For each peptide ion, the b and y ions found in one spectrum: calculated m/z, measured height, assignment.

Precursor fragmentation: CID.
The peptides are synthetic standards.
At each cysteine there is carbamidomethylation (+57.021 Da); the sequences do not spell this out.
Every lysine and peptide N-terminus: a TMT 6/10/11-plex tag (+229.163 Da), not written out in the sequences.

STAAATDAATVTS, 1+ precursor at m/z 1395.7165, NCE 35
418.250 2 b(2)
489.287 10 b(3)
560.324 17 b(4)
631.361 19 b(5)
732.409 14 b(6)
847.436 100 b(7)
918.473 52 b(8)
989.510 77 b(9)
1090.558 54 b(10)
1189.626 31 b(11)
1290.674 41 b(12)

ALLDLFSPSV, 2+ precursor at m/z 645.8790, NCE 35
205.118 2 y(2)
302.171 40 y(3)
389.203 22 y(4)
527.375 2 b(3)
536.271 4 y(5)
755.486 6 b(5)
764.383 1 y(7)
902.555 41 b(6)
989.587 100 b(7)
990.551 5 y(9)

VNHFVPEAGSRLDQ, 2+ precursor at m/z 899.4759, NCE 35
329.239 2 b(1)
443.282 3 b(2)
580.340 5 b(3)
675.342 1 y(6)
712.386 4 b(11)++
727.409 11 b(4)
746.379 7 y(7)
768.928 2 b(12)++
826.477 100 b(5)
972.474 17 y(9)
1052.573 5 b(7)
1071.543 6 y(10)
1218.611 4 y(11)
1355.670 2 y(12)
1469.713 2 y(13)

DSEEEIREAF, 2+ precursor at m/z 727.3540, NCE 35
345.197 17 b(1)
382.701 3 y(6)++
432.229 5 b(2)
522.267 5 y(4)
544.775 32 b(7)++
561.272 20 b(3)
609.296 33 b(8)++
635.351 91 y(5)
644.815 52 b(9)++
690.314 33 b(4)
764.394 16 y(6)
819.357 100 b(5)
893.436 15 y(7)
932.441 21 b(6)
1022.479 3 y(8)
1109.511 29 y(9)

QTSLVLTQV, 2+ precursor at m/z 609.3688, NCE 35
246.145 17 y(2)
347.193 33 y(3)
358.229 2 b(1)
459.276 2 b(2)
460.277 34 y(4)
546.308 3 b(3)
559.345 95 y(5)
659.393 12 b(4)
672.429 2 y(6)
758.461 73 b(5)
759.461 25 y(7)
871.545 100 b(6)
972.593 58 b(7)

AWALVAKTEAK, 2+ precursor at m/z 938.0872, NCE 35
301.207 22 b(1)
376.276 33 y(1)
447.313 53 y(2)
487.287 41 b(2)
517.834 4 y(5)++
553.353 11 y(6)++
558.324 74 b(3)
576.355 30 y(3)
599.889 11 b(7)++
650.413 7 b(8)++
659.429 22 y(8)++
671.408 100 b(4)
677.403 41 y(4)
694.948 20 y(9)++
714.934 21 b(9)++
750.453 26 b(10)++
770.476 83 b(5)
787.987 60 y(10)++
841.513 37 b(6)
1034.661 52 y(5)
1105.698 99 y(6)
1198.771 56 b(7)
1204.767 90 y(7)
1299.819 29 b(8)
1317.851 57 y(8)
1388.888 30 y(9)
1428.861 57 b(9)
1499.899 39 b(10)
1574.967 37 y(10)

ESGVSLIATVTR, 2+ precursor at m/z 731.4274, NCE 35
276.167 4 y(2)
330.706 2 y(6)++
359.213 46 b(1)
375.235 5 y(3)
446.245 23 b(2)
476.283 11 y(4)
503.266 40 b(3)
547.320 25 y(5)
602.335 45 b(4)
660.404 25 y(6)
689.367 47 b(5)
773.488 19 y(7)
802.451 100 b(6)
860.520 67 y(8)
915.535 66 b(7)
959.588 16 y(9)
986.572 44 b(8)
1016.610 41 y(10)
1087.620 21 b(9)
1103.642 99 y(11)
1186.688 4 b(10)
1287.736 20 b(11)

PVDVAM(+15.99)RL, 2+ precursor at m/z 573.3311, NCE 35
507.784 2 b(7)++
541.318 100 b(3)
605.344 6 y(5)
711.424 1 b(5)

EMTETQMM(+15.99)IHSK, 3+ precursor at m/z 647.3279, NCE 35
300.687 27 y(3)++
376.276 36 y(1)
430.747 9 y(5)++
463.308 100 y(2)
490.253 18 b(2)
496.267 18 y(6)++
591.301 45 b(3)
600.367 82 y(3)
610.820 18 y(8)++
713.451 27 y(4)
720.344 27 b(4)
725.865 18 y(10)++
739.338 45 b(10)++
782.854 18 b(11)++
821.391 9 b(5)
860.486 9 y(5)
949.450 36 b(6)
1080.490 18 b(7)
1119.585 9 y(7)
1227.526 9 b(8)
1340.610 18 b(9)

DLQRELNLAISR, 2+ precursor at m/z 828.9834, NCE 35
345.197 4 b(1)
446.272 1 y(4)
458.281 2 b(2)
549.809 2 b(7)++
559.356 2 y(5)
586.340 2 b(3)
600.346 1 y(10)++
606.351 4 b(8)++
641.869 14 b(9)++
656.888 100 y(11)++
673.399 2 y(6)
698.411 10 b(10)++
741.927 7 b(11)++
742.441 8 b(4)
786.483 6 y(7)
871.484 2 b(5)
915.526 5 y(8)
1071.627 1 y(9)
1098.610 2 b(7)
1211.695 1 b(8)
1282.732 2 b(9)
1312.770 1 y(11)
1395.816 1 b(10)
1482.848 3 b(11)

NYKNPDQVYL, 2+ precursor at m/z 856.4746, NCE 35
344.213 2 b(1)
507.276 2 b(2)
538.319 4 b(5)++
595.832 60 b(6)++
603.340 2 y(8)++
659.861 70 b(7)++
684.872 1 y(9)++
709.396 100 b(8)++
734.372 3 y(6)
790.927 68 b(9)++
848.415 8 y(7)
864.534 3 b(3)
978.577 10 b(4)
1190.657 7 b(6)
1205.673 2 y(8)
1318.716 1 b(7)
1368.736 1 y(9)
1417.784 1 b(8)

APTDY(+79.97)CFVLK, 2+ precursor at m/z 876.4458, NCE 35
301.207 55 b(1)
376.276 55 y(1)
398.260 2 b(2)
489.360 48 y(2)
499.308 8 b(3)
588.428 14 y(3)
614.335 100 b(4)
627.296 2 y(7)++
677.819 2 y(8)++
726.346 33 y(9)++
735.497 9 y(4)
857.364 5 b(5)
895.527 7 y(5)
1017.395 3 b(6)
1138.557 74 y(6)
1164.463 8 b(7)
1253.584 8 y(7)
1263.532 27 b(8)
1354.632 11 y(8)
1376.616 30 b(9)
1451.684 75 y(9)

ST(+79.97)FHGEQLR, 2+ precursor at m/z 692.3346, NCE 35
273.156 2 y(4)++
288.203 2 y(2)
317.202 3 b(1)
370.196 2 y(6)++
391.675 2 b(4)++
416.262 14 y(3)
498.216 19 b(2)
534.237 2 y(8)++
545.304 6 y(4)
548.737 8 b(7)++
602.326 23 y(5)
605.279 4 b(8)++
645.285 12 b(3)
739.385 22 y(6)
782.344 8 b(4)
839.365 2 b(5)
886.453 100 y(7)
968.408 9 b(6)
1067.467 2 y(8)
1096.466 2 b(7)
1209.550 6 b(8)